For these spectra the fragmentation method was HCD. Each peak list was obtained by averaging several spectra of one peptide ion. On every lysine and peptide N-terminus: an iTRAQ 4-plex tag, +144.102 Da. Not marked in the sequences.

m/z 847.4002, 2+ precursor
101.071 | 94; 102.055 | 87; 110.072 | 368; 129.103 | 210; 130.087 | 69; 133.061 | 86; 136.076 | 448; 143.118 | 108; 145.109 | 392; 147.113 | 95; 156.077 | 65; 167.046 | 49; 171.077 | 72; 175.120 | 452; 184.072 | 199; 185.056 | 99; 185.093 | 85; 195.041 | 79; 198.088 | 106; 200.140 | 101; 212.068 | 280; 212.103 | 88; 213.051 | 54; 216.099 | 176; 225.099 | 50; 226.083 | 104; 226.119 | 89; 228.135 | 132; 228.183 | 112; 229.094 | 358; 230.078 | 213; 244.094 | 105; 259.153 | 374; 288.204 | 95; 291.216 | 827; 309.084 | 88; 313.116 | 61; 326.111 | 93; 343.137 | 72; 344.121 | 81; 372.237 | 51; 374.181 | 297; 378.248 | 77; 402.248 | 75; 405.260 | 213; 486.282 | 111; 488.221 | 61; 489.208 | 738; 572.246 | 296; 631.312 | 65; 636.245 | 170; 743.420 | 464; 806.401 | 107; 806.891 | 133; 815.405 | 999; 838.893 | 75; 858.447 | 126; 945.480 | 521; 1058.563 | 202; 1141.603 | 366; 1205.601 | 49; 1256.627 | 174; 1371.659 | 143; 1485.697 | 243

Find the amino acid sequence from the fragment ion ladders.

Precursor (2+) at m/z 847.4002: neutral mass 1692.786 Da.

From the C-terminus, the y series, with water plus one proton (19.018) as its origin:
y1 175.120: +156.102 = R
y2 288.204: +113.084 = L/I
y? 743.420: +455.216 = a gap (residues unknown)
y? 858.447: +115.027 = D
y? 945.480: +87.033 = S
y? 1058.563: +113.083 = L/I
y? 1205.601: +147.038 = M(+15.99)
What remains between the final y ion and the whole peptide (MH+)? 488.19 = a gap (residues unknown)

The b series is read from the N-terminus and starts from a proton (1.007):
b1 259.153: +258.146 = N with the terminal +144.10
b2 374.181: +115.028 = D
b3 489.208: +115.027 = D
b4 636.245: +147.037 = M(+15.99)

These steps get as far as NDDM[+15.9949]LSD[455.216]LR, leaving the gaps open. Read L as L or I.

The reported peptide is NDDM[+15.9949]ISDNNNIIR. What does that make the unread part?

NNNI weighs 455.213, for the gap of 455.216.
Total: 1692.786 Da calculated, 1692.786 Da from the precursor.

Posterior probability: 99%
Marked peaks: y1 +R (175.120); y2 +I (288.204); y6 (743.420); y7 +D (858.447); y8 +S (945.480); y9 +I (1058.563); y10 +M[+15.9949] (1205.601); b1 +N (259.153); b2 +D (374.181); b3 +D (489.208); b4 +M[+15.9949] (636.245); y10-CH4SO (1141.603); y11-CH4SO (1256.627); y12-CH4SO (1371.659); b4-CH4SO (572.246); p-CH4SO++ (815.405); p-NH3++ (838.893); int NNN (343.137); int DNN (344.121); whole tag (145.109)